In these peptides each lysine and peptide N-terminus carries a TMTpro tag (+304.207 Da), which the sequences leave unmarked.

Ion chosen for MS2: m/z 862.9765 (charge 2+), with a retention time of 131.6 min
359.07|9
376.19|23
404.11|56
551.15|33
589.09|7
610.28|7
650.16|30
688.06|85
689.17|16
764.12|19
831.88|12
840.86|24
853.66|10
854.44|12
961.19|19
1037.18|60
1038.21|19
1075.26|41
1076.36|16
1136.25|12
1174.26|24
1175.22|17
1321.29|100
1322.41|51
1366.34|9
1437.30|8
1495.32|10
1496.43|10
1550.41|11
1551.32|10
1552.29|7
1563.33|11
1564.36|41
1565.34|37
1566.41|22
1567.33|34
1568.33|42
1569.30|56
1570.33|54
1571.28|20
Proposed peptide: VFVNGTDVTEAIR
Match probability: 0.99
Other contenders: none found
PTMs: only the fixed ones | Chemical formula: C70[13C]7H126N18[15N]2O24 | Precursor mass error: -2.6 ppm | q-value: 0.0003 | Neutral mass: 1723.938 Da
Peak assignments: 359.07 [y3] | 376.19 [a1] | 404.11 [b1] | 551.15 [b2] | 589.09 [y5] | 650.16 [b3] | 688.06 [y6] | 689.17 [y6 isotope] | 764.12 [b4] | 853.66 [precursor-H2O++] | 961.19 [y9] | 1037.18 [b7] | 1038.21 [b7 isotope] | 1075.26 [y10] | 1076.36 [y10 isotope] | 1136.25 [b8] | 1174.26 [y11] | 1175.22 [y11 isotope] | 1321.29 [y12] | 1322.41 [y12 isotope] | 1366.34 [b10] | 1437.30 [b11] | 1550.41 [b12] | 1551.32 [b12 isotope]

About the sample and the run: The sample comes from Bacillus phage SPO1. Experimental condition: material: phage-infected cell lysate; extract: soluble protein after heat treatment (PISA); multiplexed conditions: buffer control, 3′3′-cGAMP 200 µM, 3′3′-cGG 200 µM; heat gradient 48–58 °C. The peptides result from digestion with trypsin. The spectra come from Orbitrap Eclipse, and fragmentation was by CID. Expect fragment mass errors of up to 0.5 m/z.